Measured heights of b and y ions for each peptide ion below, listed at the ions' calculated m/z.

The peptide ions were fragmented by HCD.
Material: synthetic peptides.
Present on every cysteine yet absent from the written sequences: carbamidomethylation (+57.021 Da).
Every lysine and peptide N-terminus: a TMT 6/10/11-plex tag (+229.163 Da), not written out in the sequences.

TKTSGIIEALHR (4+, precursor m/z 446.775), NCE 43
156.59 3 y2++
175.12 27 y1+
213.13 2 y3++
248.65 1 y4++
312.18 13 y2+
313.17 2 y5++
331.22 2 b1+
344.74 6 b2++
395.27 7 b3++
425.26 9 y3+
426.26 2 y7++
438.78 34 b4++
467.29 100 b5++
496.30 21 y4+
523.83 23 b6++
580.38 4 b7++
625.34 18 y5+
644.90 2 b8++
738.43 3 y6+
933.58 3 b5+

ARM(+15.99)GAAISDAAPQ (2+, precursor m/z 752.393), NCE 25
147.08 4 y1+
244.13 100 y2+
315.17 6 y3+
458.77 1 b7++
559.79 23 b9++
595.31 8 b10++
630.83 37 b11++
679.36 4 b12++
1118.58 1 b9+
1189.62 1 b10+
1260.66 13 b11+

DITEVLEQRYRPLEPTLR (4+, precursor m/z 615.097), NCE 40
175.12 38 y1+
243.66 3 y4++
288.20 3 y2+
345.20 15 b1+
389.25 3 y3+
413.25 1 y7++
458.28 16 b2+
476.94 21 y11+++
486.30 39 y4+
491.30 2 y8++
544.97 4 b11+++
557.65 2 y13+++
559.33 18 b3+
572.83 6 y9++
590.67 12 y14+++
615.35 100 y5+
633.69 1 y15+++
657.37 3 b9++
658.03 11 b14+++
667.37 3 y16+++
688.37 58 b4+
690.38 6 b15+++
705.06 9 y17+++
714.91 2 y11++
724.06 6 b16+++
728.43 4 y6+
738.90 3 b10++
761.76 3 b17+++
779.43 2 y12++
787.44 28 b5+
816.95 1 b11++
825.48 20 y7+
835.97 3 y13++
885.50 2 y14++
900.52 8 b6+
1000.55 2 y16++
1029.57 6 b7+

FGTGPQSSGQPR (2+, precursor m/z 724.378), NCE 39
175.12 33 y1+
272.17 85 y2+
377.24 100 b1+
400.23 13 y3+
428.72 4 y8++
434.26 62 b2+
457.25 21 y4+
535.31 67 b3+
544.28 23 y5+
592.33 94 b4+
631.32 27 y6+
759.37 6 y7+
817.44 40 b6+
856.43 35 y8+
904.47 21 b7+
913.45 54 y9+
991.50 13 b8+
1014.50 23 y10+
1048.53 25 b9+
1071.52 81 y11+
1176.58 37 b10+

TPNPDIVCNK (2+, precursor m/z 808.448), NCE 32
331.22 100 b1+
376.28 13 y1+
490.32 15 y2+
537.79 15 y7++
542.31 24 b3+
594.82 1 y8++
639.37 2 b4+
643.34 14 y9++
650.35 39 y3+
749.42 30 y4+
754.39 29 b5+
862.50 28 y5+
867.48 10 b6+
966.55 9 b7+
977.53 5 y6+
1074.58 40 y7+
1126.58 3 b8+
1188.62 5 y8+
1240.62 3 b9+
1285.68 64 y9+

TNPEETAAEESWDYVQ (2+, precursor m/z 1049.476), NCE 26
147.08 58 y1+
246.14 66 y2+
331.22 6 b1+
409.21 16 y3+
445.26 31 b2+
524.24 11 y4+
671.36 24 b4+
710.31 9 y5+
800.40 54 b5+
901.45 48 b6+
926.39 5 y7+
972.48 88 b7+
1043.52 100 b8+
1172.56 84 b9+
1301.61 82 b10+
1388.64 44 b11+
1574.72 11 b12+
1689.74 28 b13+
1852.81 12 b14+

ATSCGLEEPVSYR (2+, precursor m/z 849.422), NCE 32
175.12 40 y1+
301.21 47 b1+
338.18 9 y2+
402.26 28 b2+
425.21 10 y3+
489.29 12 b3+
621.34 100 y5+
649.32 14 b4+
706.34 21 b5+
750.38 29 y6+
819.42 29 b6+
879.42 10 y7+
948.47 53 b7+
992.50 6 y8+
1049.53 25 y9+
1077.51 88 b8+
1174.56 6 b9+
1209.56 15 y10+
1273.63 14 b10+
1296.59 21 y11+
1360.66 5 b11+
1397.64 33 y12+
1523.72 11 b12+

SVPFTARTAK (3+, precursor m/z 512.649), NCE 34
317.20 2 b1+
376.28 3 y1+
416.27 6 b2+
447.31 3 y2+
494.79 3 b7++
512.31 32 y7++
513.32 100 b3+
548.36 6 y3+
560.84 7 y8++
610.37 2 y9++
660.39 3 b4+
761.44 1 b5+

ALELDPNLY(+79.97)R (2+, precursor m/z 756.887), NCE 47
175.12 84 y1+
301.21 98 b1+
414.29 47 b2+
418.15 12 y2+
531.23 10 y3+
543.33 71 b3+
656.42 17 b4+
742.33 100 y5+
771.45 57 b5+
982.54 4 b7+